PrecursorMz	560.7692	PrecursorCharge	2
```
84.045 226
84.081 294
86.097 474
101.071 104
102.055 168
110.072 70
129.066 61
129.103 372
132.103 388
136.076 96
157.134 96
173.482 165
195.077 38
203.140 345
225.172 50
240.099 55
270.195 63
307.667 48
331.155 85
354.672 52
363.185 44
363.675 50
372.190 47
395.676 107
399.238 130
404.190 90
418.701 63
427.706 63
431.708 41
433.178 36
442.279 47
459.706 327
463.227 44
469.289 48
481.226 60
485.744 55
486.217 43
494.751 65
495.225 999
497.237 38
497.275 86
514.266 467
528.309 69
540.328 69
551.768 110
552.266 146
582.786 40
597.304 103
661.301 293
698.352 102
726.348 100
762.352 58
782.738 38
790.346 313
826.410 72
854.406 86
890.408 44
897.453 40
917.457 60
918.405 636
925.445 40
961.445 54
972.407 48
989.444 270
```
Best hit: RLEDM[Oxidation]EQAL
Confidence: near certain
Mods: oxidation on M5 | Calculated monoisotopic mass: 1119.5230 Da | Share of listed intensity explained: 70% | Backbone bonds with an ion: 7 of 8 | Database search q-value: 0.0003 | From protein: Plasma protease C1 inhibitor (SERPING1, P05155) | Protein's organism: Homo sapiens
Fragment assignments:
84.045,Imm-E-H2O
86.097,Imm-L/I
101.071,Imm-Q
102.055,Imm-E
132.103,y1
203.140,y2
270.195,b2
331.155,b5++
395.676,b6++
399.238,b3
459.706,b7++
486.217,b8-H2O++
495.225,b8++
497.237,b4-NH3
514.266,b4
551.768,precursor-H2O++
552.266,precursor-H2O++ isotope
597.304,b5-CH4SO
661.301,b5
726.348,b6-CH4SO
762.352,a6
790.346,b6
854.406,b7-CH4SO
890.408,a7
918.405,b7
925.445,b8-CH4SO
961.445,a8
972.407,b8-NH3
989.444,b8

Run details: Organism of origin: Homo sapiens. Sample conditions: run type: fraction series; strain: SK-N-MC expressing HLA-A*02:01; material: cells; health: Ewing sarcoma; treatment: interferon gamma; dose: 100 IU/mL; time: 24 h; extract: HLA class I peptides (bb7.2 immunoprecipitation); fraction: 9. Enzyme field: none; sample not digested. Spectra were recorded on Orbitrap Fusion using HCD fragmentation.